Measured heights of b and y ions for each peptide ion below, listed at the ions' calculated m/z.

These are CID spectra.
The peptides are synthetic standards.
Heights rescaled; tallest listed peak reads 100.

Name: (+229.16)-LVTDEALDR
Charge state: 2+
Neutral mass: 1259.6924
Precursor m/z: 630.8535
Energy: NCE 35
m/z	rel. int.	annotation
290.15	1	y2
343.25	18	b1
403.23	2	y3
442.32	16	b2
459.73	1	y8^2
474.27	31	y4
543.37	5	b3
603.31	78	y5
658.40	100	b4
718.34	4	y6
787.44	32	b5
819.38	15	y7
858.48	21	b6
918.45	29	y8
971.56	13	b7
1086.59	53	b8
$$$$

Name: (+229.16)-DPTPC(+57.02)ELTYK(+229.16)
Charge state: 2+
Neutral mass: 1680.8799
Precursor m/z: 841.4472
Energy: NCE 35
m/z	rel. int.	annotation
345.20	73	b1
376.28	23	y1
442.25	4	b2
539.34	18	y2
543.30	27	b3
570.30	20	y7^2
620.83	2	y8^2
640.39	31	y3
669.35	6	y9^2
753.47	36	y4
800.38	9	b5
882.51	10	y5
929.42	19	b6
1042.51	14	b7
1139.60	76	y7
1143.56	10	b8
1240.64	4	y8
1306.62	9	b9
1337.70	100	y9
$$$$

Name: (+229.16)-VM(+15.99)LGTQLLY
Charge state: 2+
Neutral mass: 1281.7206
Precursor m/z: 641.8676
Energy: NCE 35
m/z	rel. int.	annotation
295.17	23	y2
536.31	8	y4
589.36	8	b3
747.43	8	b5
875.49	38	b6
988.57	100	b7
$$$$

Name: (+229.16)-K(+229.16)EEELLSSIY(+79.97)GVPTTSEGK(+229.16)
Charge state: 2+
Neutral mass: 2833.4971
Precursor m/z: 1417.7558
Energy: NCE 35
m/z	rel. int.	annotation
433.30	8	y2
562.34	5	y3
587.43	6	b1
649.37	8	y4
716.47	8	b2
750.42	6	y5
817.90	2	y13^2
845.51	10	b3
851.47	3	y6
865.95	3	b10^2
894.47	2	b11^2
930.98	29	y15^2
944.00	2	b12^2
948.52	100	y7
974.56	16	b4
995.50	2	y16^2
1043.05	2	b14^2
1047.59	5	y8
1060.02	6	y17^2
1087.64	22	b5
1104.61	23	y9
1124.55	6	y18^2
1200.72	43	b6
1201.61	15	b17^2
1287.76	18	b7
1347.64	19	y10
1374.79	9	b8
1460.72	4	y11
1487.87	12	b9
1547.76	10	y12
1634.79	12	y13
1730.90	10	b10
1747.87	6	y14
1787.92	4	b11
1860.96	3	y15
1886.99	47	b12
$$$$

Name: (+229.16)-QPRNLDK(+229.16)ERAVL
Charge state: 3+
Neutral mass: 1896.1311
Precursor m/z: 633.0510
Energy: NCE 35
m/z	rel. int.	annotation
306.19	6	b3^2
358.23	17	b1
363.22	6	b4^2
419.76	1	b5^2
455.28	3	b2
458.31	22	y4
472.81	100	y6^2
477.27	60	b6^2
530.32	11	y7^2
586.86	3	y8^2
587.35	7	y5
611.38	10	b3
643.89	4	y9^2
655.90	8	b7^2
720.42	37	b8^2
721.94	6	y10^2
725.43	3	b4
770.46	28	y11^2
798.47	4	b9^2
838.51	1	b5
883.53	3	b11^2
944.61	40	y6
953.54	36	b6
1059.64	1	y7
1172.72	1	y8
$$$$

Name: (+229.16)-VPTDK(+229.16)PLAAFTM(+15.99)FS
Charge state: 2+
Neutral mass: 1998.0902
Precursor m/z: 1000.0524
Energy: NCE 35
m/z	rel. int.	annotation
329.24	29	b1
605.38	12	b7^2
640.90	35	b8^2
642.37	100	b4
676.42	24	b9^2
749.96	53	b10^2
800.48	71	b11^2
835.94	18	y13^2
874.00	41	b12^2
947.53	82	b13^2
1209.76	12	b7
1280.80	18	b8
1351.83	12	b9
1357.74	53	y10
1498.90	12	b10
1670.87	41	y13
$$$$

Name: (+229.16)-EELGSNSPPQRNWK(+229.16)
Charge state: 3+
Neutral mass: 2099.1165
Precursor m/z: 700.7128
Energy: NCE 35
m/z	rel. int.	annotation
359.21	26	b1
376.28	24	y1
416.75	3	y4^2
488.26	56	b2
529.31	9	y6^2
562.36	29	y2
577.84	94	y7^2
601.34	32	b3
621.35	29	y8^2
658.36	26	b4
676.40	38	y3
678.37	24	y9^2
712.87	18	b11^2
721.89	15	y10^2
745.39	15	b5
750.40	65	y11^2
769.89	21	b12^2
806.94	100	y12^2
832.50	6	y4
859.44	35	b6
862.93	24	b13^2
871.46	85	y13^2
946.47	68	b7
1043.52	3	b8
1057.61	6	y6
1154.66	12	y7
1268.63	3	b10
$$$$

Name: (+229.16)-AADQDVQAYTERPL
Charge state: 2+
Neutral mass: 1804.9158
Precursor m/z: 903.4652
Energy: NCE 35
m/z	rel. int.	annotation
301.21	11	b1
372.24	6	b2
385.26	9	y3
487.27	85	b3
514.30	10	y4
615.33	17	b4
730.36	100	b5
778.41	11	y6
789.39	79	b12^2
829.43	14	b6
837.92	4	b13^2
849.45	16	y7
957.48	24	b7
977.51	17	y8
1028.52	25	b8
1076.57	93	y9
1191.58	23	b9
1292.63	4	b10
1319.66	65	y11
1421.67	11	b11
1434.69	10	y12
1505.72	15	y13
1577.78	3	b12
$$$$

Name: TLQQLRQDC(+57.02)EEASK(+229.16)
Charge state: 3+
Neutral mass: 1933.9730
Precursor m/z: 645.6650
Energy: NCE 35
m/z	rel. int.	annotation
215.14	2	b2
232.16	1	y2^2
267.68	2	y3^2
332.20	2	y4^2
343.20	2	b3
370.72	1	b6^2
376.28	74	y1
396.72	2	y5^2
434.75	3	b7^2
463.31	97	y2
471.26	7	b4
476.73	14	y6^2
492.27	9	b8^2
534.34	58	y3
572.28	11	b9^2
584.34	11	b5
598.28	7	y8^2
636.80	69	b10^2
663.39	21	y4
676.33	24	y9^2
701.33	77	b11^2
732.87	8	y10^2
736.84	100	b12^2
740.44	8	b6
780.36	58	b13^2
792.43	6	y5
796.90	19	y11^2
860.93	30	y12^2
868.50	3	b7
952.46	2	y6
983.53	9	b8
1143.56	4	b9
1272.60	3	b10
$$$$

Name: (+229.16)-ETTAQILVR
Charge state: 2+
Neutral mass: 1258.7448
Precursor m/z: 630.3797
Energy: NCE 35
m/z	rel. int.	annotation
274.19	4	y2
359.21	31	b1
387.27	6	y3
460.26	13	b2
500.36	7	y4
561.31	20	b3
632.35	4	b4
699.45	19	y6
760.40	100	b5
800.50	25	y7
873.49	77	b6
901.55	66	y8
986.57	63	b7
1085.64	49	b8
$$$$

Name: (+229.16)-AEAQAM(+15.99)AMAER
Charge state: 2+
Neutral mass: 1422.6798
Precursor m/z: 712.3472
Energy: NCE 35
m/z	rel. int.	annotation
301.21	42	b1
304.16	3	y2
375.20	10	y3
430.25	100	b2
501.29	40	b3
506.24	17	y4
562.25	3	y10^2
577.28	20	y5
629.35	77	b4
700.38	36	b5
724.31	6	y6
795.35	26	y7
847.42	24	b6
918.46	28	b7
923.41	19	y8
994.44	62	y9
1049.50	29	b8
1120.53	19	b9
1123.49	23	y10
1249.58	55	b10
$$$$